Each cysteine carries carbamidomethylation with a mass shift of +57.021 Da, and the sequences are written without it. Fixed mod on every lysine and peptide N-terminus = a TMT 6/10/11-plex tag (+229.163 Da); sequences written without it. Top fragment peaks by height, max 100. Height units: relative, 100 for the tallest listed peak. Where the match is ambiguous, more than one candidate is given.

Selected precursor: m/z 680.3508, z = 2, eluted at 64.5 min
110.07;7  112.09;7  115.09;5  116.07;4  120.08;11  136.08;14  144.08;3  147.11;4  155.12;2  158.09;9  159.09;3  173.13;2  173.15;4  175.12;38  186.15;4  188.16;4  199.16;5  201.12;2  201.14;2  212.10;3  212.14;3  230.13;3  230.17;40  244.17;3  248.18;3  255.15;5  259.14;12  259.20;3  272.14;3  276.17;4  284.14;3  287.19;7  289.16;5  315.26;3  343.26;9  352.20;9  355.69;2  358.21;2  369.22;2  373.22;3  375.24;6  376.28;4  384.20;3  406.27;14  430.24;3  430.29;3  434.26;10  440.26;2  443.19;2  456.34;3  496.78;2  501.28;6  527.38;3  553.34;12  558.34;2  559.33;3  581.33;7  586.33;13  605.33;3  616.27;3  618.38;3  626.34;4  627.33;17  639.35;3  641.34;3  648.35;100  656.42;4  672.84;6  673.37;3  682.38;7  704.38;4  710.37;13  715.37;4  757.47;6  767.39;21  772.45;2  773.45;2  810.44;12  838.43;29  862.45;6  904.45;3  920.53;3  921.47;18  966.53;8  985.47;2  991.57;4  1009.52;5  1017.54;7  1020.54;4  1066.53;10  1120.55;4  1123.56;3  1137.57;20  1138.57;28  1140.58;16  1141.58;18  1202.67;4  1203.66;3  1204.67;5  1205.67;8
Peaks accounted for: 175.12 (y1) | 276.17 (y2) | 375.24 (y3) | 287.19 (b1) | 434.26 (b2) | 581.33 (b3) | 710.37 (b4) | 767.39 (b5) | 838.43 (b6) | 985.47 (b7) | 158.09 (y1-NH3) | 259.14 (y2-NH3) | 358.21 (y3-NH3) | 586.33 (y6-CH4SO) | 715.37 (y7-CH4SO) | 862.45 (y8-CH4SO) | 1009.52 (y9-CH4SO) | 921.47 (b7-CH4SO) | 1020.54 (b8-CH4SO) | 1066.53 (b8-H2O) | 259.20 (a1) | 406.27 (a2) | 553.34 (a3) | 682.38 (a4) | 810.44 (a6) | 648.35 (precursor-CH4SO++) | 112.09 (immonium R-NH3) | 120.08 (immonium F) | 230.17 (intact tag)
Candidates:
1) GFFEGAM(ox)VTR, secure
Mods: oxidation on M7; Molecular formula: C58[13C]4H95N14[15N]O17S; Precursor mass error: +1.1 ppm; Matched intensity: 54%; Bond coverage: 9 of 9; Protein match: Coatomer subunit alpha (alphaCOP, O77285); Position in protein: 815-824; Organism: Drosophila melanogaster; Measured neutral mass: 1358.687 Da; Residues whose order the peaks leave open: none

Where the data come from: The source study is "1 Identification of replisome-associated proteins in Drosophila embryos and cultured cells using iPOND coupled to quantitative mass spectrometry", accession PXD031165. The sample was obtained from Drosophila melanogaster. Sample conditions: extract: iPOND streptavidin pull-down of EdU-labelled nascent chromatin; multiplexed conditions: EdU pulse and thymidine chase replicates. The sample was digested using trypsin. Fragmentation was done with HCD.